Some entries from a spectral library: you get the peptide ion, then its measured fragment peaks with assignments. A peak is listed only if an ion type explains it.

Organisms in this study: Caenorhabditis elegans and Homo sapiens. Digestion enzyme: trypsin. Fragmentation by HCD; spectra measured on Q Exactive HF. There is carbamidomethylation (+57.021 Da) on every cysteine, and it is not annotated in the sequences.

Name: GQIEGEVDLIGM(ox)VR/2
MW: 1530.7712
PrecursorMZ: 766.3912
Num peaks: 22
158.093 4 a2
169.061 28 b2-17
175.119 14 y1
186.087 100 b2
286.141 4 internal GEV
299.171 13 b3
316.112 5 internal EGE
414.246 8 y4-64
478.243 23 y4
591.324 8 y5
640.415 8 y6-64
704.412 10 y6
755.441 17 y7-64
819.432 15 y7
854.504 7 y8-64
918.503 13 y8
924.443 4 b9-17
1040.571 18 y10-64
1047.543 5 y9
1104.561 18 y10
1169.617 21 y11-64
1233.614 12 y11
Estimated confidence: 99%

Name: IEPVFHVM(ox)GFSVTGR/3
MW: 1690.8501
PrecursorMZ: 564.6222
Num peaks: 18
120.081 21 immonium F
158.092 8 y1-17
175.119 5 y1
215.139 100 a2
243.132 38 b2
333.188 19 y3
344.198 11 internal PVF
384.203 21 internal VFH
432.256 9 y4
481.256 26 internal PVFH
519.287 24 y5
580.320 12 internal PVFHV
723.375 32 b6
806.412 42 y8-64
870.411 23 y8
905.478 29 y9-64
969.481 17 b8
1042.541 16 y10-64
Estimated confidence: 99%

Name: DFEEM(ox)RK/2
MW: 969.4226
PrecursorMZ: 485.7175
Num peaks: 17
84.044 16 immonium E-18
84.081 39 immonium K-17
88.039 15 a1
102.055 24 immonium E
120.080 39 immonium F
129.102 32 y1-18
130.086 17 y1-17
147.112 29 y1
235.107 100 a2
245.092 4 b2-18
263.102 15 b2
386.248 5 y3-64
450.250 5 y3
515.291 15 y4-64
579.289 11 y4
644.334 22 y5-64
708.332 10 y5
Estimated confidence: 95%

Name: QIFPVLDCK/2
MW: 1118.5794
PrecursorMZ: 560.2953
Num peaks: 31
84.044 14 immonium Q-17
84.081 23 immonium K-17
86.096 69 immonium L/I
101.071 9 a1
101.107 4 immonium K
120.080 100 immonium F
129.102 19 y1-18
130.086 23 y1-17
133.043 3 immonium C(cam)
147.112 20 y1
169.133 22 internal PV-28
197.128 31 internal PV
213.160 3 internal VL
214.154 43 a2
217.134 6 internal FP-28
224.139 22 b2-18
242.150 11 b2
245.128 5 internal FP
289.129 4 y2-18
290.116 4 y2-17
307.142 44 y2
310.212 3 internal PVL
344.198 4 internal FPV
371.203 12 b3-18
389.217 4 b3
422.169 13 y3
425.239 9 internal PVLD
535.253 18 y4
634.322 9 y5
731.372 24 y6
878.439 12 y7
Estimated confidence: 99%

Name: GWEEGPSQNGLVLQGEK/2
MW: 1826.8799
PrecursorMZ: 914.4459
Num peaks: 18
129.102 32 y1-18
130.086 25 y1-17
147.112 49 y1
159.091 55 immonium W
186.087 24 internal QG
216.112 52 a2
244.108 100 b2
259.092 20 internal EE
333.175 59 y3
373.152 16 b3
461.237 24 y4
574.316 59 y5
673.382 40 y6
843.505 19 y8
957.527 33 y9
1085.604 20 y10
1269.670 43 y12
1326.700 45 y13
Estimated confidence: 99%

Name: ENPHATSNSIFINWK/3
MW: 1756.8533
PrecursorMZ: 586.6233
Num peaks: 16
129.102 65 y1-18
130.086 31 y1-17
147.113 61 y1
159.091 34 immonium W
226.081 21 b2-18
244.092 50 b2
333.191 48 y2
375.202 32 internal FIN
430.208 23 y3-17
447.236 45 y3
549.244 17 b5
560.318 34 y4
632.278 21 b6-18
707.386 100 y5
920.381 29 b9-18
938.394 23 b9
Estimated confidence: 99%